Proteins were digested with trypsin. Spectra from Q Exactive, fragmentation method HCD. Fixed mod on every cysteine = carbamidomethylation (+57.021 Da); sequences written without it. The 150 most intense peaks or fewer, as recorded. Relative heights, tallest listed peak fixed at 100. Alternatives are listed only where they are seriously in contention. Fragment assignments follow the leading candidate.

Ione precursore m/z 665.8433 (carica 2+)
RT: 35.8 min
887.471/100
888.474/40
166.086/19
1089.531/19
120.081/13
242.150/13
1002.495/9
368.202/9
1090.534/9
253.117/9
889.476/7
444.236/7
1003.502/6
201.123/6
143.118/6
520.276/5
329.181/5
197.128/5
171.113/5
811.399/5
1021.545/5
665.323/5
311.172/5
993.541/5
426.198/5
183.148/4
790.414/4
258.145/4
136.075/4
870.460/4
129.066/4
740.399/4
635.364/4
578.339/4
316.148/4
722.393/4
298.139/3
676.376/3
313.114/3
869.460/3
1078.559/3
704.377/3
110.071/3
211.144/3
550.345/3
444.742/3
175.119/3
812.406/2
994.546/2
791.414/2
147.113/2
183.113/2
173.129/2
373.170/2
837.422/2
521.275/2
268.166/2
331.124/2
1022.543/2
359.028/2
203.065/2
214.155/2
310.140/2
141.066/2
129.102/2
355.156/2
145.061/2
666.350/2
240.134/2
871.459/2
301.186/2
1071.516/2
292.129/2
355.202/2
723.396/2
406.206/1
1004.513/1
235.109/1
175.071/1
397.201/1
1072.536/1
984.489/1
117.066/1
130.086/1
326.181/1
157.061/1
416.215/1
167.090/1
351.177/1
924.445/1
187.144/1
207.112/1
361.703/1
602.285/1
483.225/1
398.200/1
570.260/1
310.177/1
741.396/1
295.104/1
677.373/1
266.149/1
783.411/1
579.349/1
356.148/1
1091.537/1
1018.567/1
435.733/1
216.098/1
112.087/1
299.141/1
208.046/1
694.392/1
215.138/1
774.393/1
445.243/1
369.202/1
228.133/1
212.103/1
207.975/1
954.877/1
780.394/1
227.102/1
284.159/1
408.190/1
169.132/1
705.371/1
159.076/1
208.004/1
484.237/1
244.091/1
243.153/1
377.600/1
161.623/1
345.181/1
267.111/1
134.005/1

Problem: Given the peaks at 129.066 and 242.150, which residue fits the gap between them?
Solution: Between the peaks lies a gap of 113.084, matching leucine or isoleucine (L/I), for which the residue mass is 113.084.

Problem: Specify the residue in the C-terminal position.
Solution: It is phenylalanine (F).

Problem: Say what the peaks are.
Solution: imm R-NH3 = 112.09, int(GS-CO) = 117.07, imm F = 120.08, b2+ = 129.07, int(GL-CO) = 143.12, int(GS) = 145.06, y1+ = 166.09, y1+ 13C = 167.09, int(GL) = 171.11, int(LS-CO) = 173.13, int(SD-CO) = 175.07, int(LS-H2O) = 183.11, int(PI-CO) = 183.15, int(LS) = 201.12, int(SD) = 203.07, int(PI) = 211.14, int(PN) = 212.10, a3+ = 214.16, y2-H2O+ = 235.11, int(GLS-H2O) = 240.13, b3+ = 242.15, b3+ 13C = 243.15, y2+ = 253.12, int(GLS) = 258.15, int(PIG) = 268.17, y3-H2O+ = 292.13, int(LSD-H2O) = 298.14, int(LSD-H2O) 13C = 299.14, a4+ = 301.19, y3+ = 310.14, b4-H2O+ = 311.17, int(LSD) = 316.15, b4+ = 329.18, int(PNR) = 368.20, int(GLSD) = 373.17, b8-H2O++ = 397.20, b8++ = 406.21, b5-H2O+ = 426.20, y8++ = 444.24, y8++ 13C = 444.74, y8++ 13C2 = 445.24, y5+ = 520.28, y5+ 13C = 521.28, int(PNRPI) = 578.34, int(PNRPIG) = 635.36, y6+ = 676.38, a8+ = 783.41, y7+ = 790.41, y7+ 13C = 791.41, b8+ = 811.40, b8+ 13C = 812.41, y8-H2O+ = 869.46, y8+ = 887.47, y8+ 13C = 888.47, y8+ 13C2 = 889.48, y9-H2O+ = 984.49, a10+ = 993.54, a10+ 13C = 994.55, y9+ = 1002.50, y9+ 13C = 1003.50, y9+ 13C2 = 1004.51, b10+ = 1021.55, b10+ 13C = 1022.54, y10-H2O+ = 1071.52, b11+ = 1078.56, y10+ = 1089.53, y10+ 13C = 1090.53, y10+ 13C2 = 1091.54

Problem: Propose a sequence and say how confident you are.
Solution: AGLSDPNRPIGSF
ID confidence: 0.99
Runners-up: none close

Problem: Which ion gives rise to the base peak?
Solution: The ion y8+ accounts for m/z 887.471: the last 8 residues (PNRPIGSF), charge 1+.